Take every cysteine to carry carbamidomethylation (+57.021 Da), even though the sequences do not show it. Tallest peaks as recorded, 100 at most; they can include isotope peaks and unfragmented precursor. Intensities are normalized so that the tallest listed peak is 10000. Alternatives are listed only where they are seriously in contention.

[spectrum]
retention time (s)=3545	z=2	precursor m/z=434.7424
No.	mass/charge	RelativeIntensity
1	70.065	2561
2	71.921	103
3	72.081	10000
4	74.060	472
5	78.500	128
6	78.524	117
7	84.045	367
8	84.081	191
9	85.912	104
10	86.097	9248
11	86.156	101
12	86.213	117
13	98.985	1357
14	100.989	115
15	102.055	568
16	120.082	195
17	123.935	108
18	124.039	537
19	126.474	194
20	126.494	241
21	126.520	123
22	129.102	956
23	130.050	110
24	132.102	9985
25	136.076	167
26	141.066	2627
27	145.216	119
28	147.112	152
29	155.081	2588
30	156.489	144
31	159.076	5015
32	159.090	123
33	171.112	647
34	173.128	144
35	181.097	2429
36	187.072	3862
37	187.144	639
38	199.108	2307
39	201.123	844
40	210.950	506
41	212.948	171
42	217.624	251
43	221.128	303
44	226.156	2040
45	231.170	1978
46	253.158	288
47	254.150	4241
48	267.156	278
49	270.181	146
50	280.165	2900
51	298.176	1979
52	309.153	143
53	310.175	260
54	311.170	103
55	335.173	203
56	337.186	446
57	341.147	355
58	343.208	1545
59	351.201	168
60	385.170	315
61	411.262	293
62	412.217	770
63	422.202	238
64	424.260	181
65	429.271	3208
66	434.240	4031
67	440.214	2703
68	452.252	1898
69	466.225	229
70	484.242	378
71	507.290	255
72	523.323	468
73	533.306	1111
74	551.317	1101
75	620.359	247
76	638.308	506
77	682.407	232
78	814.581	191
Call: GEPGVPTVL (prob. 95%)
Calculated mass: 867.4702 Da; Error: +0.1 ppm; Intensity explained: 76%; Backbone bonds with an ion: 5 of 8; Protein: 2-methylcitrate dehydratase (SMACR_01359, A0A8S8ZW27); Location: 315-323; Species: Sordaria macrospora; Peptide ends: one end was not made by the enzyme
Peaks accounted for: imm(P) (70.07) | imm(V) (72.08) | imm(T) (74.06) | imm(E-H2O) (84.05) | imm(L/I) (86.10) | imm(E) (102.06) | y1 (132.10) | int(PG) (155.08) | a2 (159.08) | int(PT-CO) (171.11) | int(TV-CO) (173.13) | int(PT-H2O) (181.10) | b2 (187.07) | int(PT) (199.11) | int(TV) (201.12) | y2 (231.17) | int(PGV) (254.15) | int(VPT-H2O) (280.17) | int(VPT) (298.18) | b4 (341.15) | int(PGVP) (351.20) | y4-H2O (411.26) | a5 (412.22) | b5-H2O (422.20) | y4 (429.27) | b5 (440.21) | int(PGVPT) (452.25) | int(PGVPTV) (551.32) | b7 (638.31) | y7 (682.41)

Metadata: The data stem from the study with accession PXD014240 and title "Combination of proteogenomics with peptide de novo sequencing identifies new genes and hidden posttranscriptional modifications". The sample was prepared from Sordaria macrospora. Experimental condition: strain: R19027 (wild type); genotype: wild type; genome: PRJNA391581; material: mycelium; time: 7 days; medium: BMM liquid medium; method: trypsin digestion, pH 8. Digestion was done with trypsin.